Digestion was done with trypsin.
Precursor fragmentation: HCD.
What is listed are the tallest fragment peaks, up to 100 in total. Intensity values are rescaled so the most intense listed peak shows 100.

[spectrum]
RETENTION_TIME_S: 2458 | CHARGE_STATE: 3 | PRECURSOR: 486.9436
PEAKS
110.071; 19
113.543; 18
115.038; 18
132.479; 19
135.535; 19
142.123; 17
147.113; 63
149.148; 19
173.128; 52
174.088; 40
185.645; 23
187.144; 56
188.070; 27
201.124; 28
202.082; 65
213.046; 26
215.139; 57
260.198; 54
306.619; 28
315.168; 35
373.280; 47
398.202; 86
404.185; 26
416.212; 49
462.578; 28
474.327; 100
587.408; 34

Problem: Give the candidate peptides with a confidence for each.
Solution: NSLTINNDITLLK
Confidence: 99%

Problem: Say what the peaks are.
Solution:
- 147.113: y1
- 173.128: internal-SL-CO
- 174.088: a2
- 187.144: y3++
- 201.124: internal-SL
- 202.082: b2
- 215.139: internal-LT
- 260.198: y2
- 315.168: b3
- 373.280: y3
- 398.202: b4-H2O
- 416.212: b4
- 474.327: y4
- 587.408: y5

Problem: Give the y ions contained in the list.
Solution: y1, y2, y3, y4 and y5.